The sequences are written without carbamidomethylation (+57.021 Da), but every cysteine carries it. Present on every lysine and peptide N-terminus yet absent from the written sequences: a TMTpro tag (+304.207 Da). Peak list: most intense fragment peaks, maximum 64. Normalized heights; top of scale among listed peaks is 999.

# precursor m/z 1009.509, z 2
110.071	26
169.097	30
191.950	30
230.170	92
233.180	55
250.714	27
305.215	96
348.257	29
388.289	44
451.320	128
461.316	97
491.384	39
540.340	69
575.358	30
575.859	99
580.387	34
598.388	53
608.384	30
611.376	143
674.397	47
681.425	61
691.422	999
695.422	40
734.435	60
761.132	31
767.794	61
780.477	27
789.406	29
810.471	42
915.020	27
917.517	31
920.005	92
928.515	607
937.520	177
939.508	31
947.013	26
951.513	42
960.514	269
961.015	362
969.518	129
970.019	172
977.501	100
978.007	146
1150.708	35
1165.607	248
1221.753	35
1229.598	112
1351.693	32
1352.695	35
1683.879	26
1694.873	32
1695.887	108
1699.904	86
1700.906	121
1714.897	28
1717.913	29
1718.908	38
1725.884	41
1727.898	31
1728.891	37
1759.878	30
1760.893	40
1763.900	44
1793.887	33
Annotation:
451.32: y1
598.39: y2
1229.60: y7
461.32: b1
608.38: b2
789.41: b3
681.43: y3-CH4SO
810.47: y4-CH4SO
939.51: y5-CH4SO
1165.61: y7-CH4SO
691.42: b3-H3PO4
917.52: b5-H3PO4
580.39: a2
960.51: prec-H3PO4++
977.50: prec-CH4SO++
305.22: tag ion
961.02: prec-H3PO4++ isotope
978.01: prec-CH4SO++ isotope
Best match: RFT[+79.9663]PEEEM[+15.9949]FK - 99%
Molecular formula: C75[13C]14H139N16[15N]4O28PS | Matched intensity: 48% | Bond coverage: 5 of 9 | Protein match: Ankyrin-2 (Ank2, Q8C8R3) | Position in protein: 2540-2549 | Taxon: Mus musculus | Observed mass: 2017.003 Da | Residues the ladder does not order: P4-M8

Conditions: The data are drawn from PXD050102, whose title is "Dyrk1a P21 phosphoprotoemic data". Taxonomy: Mus musculus. The sample: material: whole brain; time: postnatal day 21; extract: phosphopeptide immunoaffinity enrichment. Enzyme used for proteolysis: trypsin. Instrument: Orbitrap Fusion, HCD.